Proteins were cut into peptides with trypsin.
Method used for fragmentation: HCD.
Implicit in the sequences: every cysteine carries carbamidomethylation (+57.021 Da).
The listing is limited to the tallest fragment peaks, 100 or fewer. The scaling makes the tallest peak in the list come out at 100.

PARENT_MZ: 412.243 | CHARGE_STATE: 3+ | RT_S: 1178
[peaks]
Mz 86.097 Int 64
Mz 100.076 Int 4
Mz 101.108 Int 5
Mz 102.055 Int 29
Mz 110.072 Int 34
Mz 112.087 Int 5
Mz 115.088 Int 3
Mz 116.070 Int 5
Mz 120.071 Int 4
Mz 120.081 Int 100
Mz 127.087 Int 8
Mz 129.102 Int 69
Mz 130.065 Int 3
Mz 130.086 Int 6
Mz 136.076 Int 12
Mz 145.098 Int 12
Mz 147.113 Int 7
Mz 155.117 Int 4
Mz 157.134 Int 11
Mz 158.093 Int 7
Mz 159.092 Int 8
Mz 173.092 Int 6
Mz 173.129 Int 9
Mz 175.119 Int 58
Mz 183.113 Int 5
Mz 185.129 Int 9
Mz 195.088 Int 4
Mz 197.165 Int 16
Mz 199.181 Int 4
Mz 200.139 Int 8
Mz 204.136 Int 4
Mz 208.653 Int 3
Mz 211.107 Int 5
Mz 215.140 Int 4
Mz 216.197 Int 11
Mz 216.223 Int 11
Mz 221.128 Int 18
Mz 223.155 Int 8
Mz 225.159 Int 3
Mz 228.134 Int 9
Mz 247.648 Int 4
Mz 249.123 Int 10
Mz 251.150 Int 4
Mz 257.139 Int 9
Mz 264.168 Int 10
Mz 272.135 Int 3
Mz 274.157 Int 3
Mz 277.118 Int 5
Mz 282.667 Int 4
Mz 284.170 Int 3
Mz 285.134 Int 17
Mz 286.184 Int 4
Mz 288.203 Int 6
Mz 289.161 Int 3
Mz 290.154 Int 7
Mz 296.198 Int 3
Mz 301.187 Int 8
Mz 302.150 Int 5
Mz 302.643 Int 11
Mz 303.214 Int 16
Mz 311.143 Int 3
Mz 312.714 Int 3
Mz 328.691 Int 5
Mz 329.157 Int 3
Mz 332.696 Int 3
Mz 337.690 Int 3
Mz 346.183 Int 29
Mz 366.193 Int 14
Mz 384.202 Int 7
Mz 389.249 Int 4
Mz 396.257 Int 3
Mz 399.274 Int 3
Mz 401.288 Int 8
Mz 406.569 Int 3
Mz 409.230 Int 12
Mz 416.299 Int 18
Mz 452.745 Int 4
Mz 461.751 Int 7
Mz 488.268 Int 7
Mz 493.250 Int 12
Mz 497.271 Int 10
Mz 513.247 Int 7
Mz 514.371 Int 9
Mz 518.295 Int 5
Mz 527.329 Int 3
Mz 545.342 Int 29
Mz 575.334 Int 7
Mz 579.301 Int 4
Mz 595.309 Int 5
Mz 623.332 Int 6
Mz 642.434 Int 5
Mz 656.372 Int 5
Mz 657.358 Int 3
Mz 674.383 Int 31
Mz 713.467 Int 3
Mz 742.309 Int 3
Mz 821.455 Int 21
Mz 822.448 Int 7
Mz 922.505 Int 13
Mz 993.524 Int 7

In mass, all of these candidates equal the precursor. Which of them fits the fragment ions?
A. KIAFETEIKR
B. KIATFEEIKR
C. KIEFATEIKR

The peptide is KIATFEEIKR (B). b and y ions matched: 9 for A, 12 for B and 8 for C.

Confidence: 99%
Marked peaks: imm L/I = 86.097; a1 = 101.108; imm E = 102.055; imm R-NH3 = 112.087; imm F = 120.081; AT-CO internal = 145.098; IA-CO internal = 157.134; y1-NH3 = 158.093; AT internal = 173.092; y1 = 175.119; IA internal = 185.129; y3-NH3++ = 200.139; y3++ = 208.653; TF-CO internal = 221.128; b2-NH3 = 225.159; TF internal = 249.123; y4-H2O++ = 264.168; FE internal = 277.118; y2-NH3 = 286.184; b3-NH3 = 296.198; y2 = 303.214; y5-H2O++ = 328.691; y5++ = 337.690; b4-H2O = 396.257; y3-NH3 = 399.274; parent-NH3+++ = 406.569; y3 = 416.299; y7-H2O++ = 452.745; y7++ = 461.751; y8-H2O++ = 488.268; y8++ = 497.271; y4-H2O = 527.329; y4 = 545.342; y5-H2O = 656.372; y5-NH3 = 657.358; y5 = 674.383; y6 = 821.455; y7 = 922.505; y8 = 993.524
Likely co-fragmented peptide: HGKTPAQILIR/3 at m/z 411.92, with b2 = 195.088; y2 = 288.203; y3 = 401.288; y4 = 514.371; y5 = 642.434; y6 = 713.467